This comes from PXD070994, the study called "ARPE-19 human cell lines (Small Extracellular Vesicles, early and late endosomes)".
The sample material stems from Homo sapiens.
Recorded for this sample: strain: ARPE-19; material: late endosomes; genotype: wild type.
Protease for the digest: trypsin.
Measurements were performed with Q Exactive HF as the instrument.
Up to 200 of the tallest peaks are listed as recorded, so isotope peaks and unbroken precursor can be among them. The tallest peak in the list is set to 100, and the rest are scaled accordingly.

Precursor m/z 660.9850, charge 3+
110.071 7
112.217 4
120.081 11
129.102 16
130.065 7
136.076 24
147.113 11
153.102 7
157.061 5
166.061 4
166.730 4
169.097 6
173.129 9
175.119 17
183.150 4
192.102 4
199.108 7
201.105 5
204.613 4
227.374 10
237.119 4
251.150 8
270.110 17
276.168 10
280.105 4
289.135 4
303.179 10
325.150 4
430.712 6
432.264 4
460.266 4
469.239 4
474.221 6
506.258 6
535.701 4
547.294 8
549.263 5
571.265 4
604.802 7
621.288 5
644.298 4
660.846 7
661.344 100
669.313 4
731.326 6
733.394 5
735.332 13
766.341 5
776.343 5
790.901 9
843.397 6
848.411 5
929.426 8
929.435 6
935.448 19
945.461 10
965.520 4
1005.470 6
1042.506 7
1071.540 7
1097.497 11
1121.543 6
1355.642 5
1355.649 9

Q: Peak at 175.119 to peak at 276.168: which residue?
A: The step is 101.049; threonine (T) has residue mass 101.048 and matches it.

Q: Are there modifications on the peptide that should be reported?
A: Nope.

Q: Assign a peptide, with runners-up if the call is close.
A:
1) DGPMPKPHSVSLNDTETR (99%)

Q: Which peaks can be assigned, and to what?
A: {"935.448": "y8", "175.119": "y1", "270.110": "b3", "735.332": "y6", "276.168": "y2", "1355.649": "y12", "790.901": "y14^2+", "929.426": "b9-18", "110.071": "immonium H", "1121.543": "y10", "506.258": "y4", "474.221": "b9^2+", "430.712": "b8^2+", "843.397": "b8-17", "848.411": "y7", "621.288": "y5", "460.266": "int. PKPH"}

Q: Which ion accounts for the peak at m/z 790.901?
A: Peak m/z 790.901 -> y14^2+: the last 14 residues (PKPHSVSLNDTETR), charge 2+.

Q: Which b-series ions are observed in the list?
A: b3, b8 and b9.

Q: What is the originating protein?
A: Vesicle-associated membrane protein-associated protein A (VAPA, Q9P0L0), residues 156 to 173.

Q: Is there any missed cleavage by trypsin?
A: No site was missed.